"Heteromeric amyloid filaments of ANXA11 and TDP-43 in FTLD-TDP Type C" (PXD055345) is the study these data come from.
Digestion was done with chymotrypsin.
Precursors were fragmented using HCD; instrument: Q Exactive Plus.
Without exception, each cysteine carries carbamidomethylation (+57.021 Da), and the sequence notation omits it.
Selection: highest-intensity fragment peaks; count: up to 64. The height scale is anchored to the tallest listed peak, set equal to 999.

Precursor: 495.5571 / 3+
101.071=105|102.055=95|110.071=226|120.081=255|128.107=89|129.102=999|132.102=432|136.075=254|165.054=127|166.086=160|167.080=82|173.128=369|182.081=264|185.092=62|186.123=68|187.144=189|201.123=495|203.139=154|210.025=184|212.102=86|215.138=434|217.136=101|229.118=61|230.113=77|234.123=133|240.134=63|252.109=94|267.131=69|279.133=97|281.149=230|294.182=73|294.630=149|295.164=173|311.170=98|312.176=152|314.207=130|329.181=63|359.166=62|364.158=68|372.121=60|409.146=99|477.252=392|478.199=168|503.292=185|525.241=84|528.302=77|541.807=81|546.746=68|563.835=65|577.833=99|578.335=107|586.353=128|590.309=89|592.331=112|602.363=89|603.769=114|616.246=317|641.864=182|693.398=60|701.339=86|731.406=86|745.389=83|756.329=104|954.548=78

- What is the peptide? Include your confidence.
  DSRPCLPEHNPY (99%)

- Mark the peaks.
  102.055 imm. E, 110.071 imm. H, 136.075 imm. Y, 182.081 y1, 279.133 y2, 359.166 b3, 546.746 b9(2+), 603.769 b10(2+), 616.246 b5, 756.329 y6

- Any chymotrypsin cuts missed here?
  Zero.

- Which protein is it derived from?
  A-kinase anchor protein 8 (AKAP8, O43823), residues 135 to 146.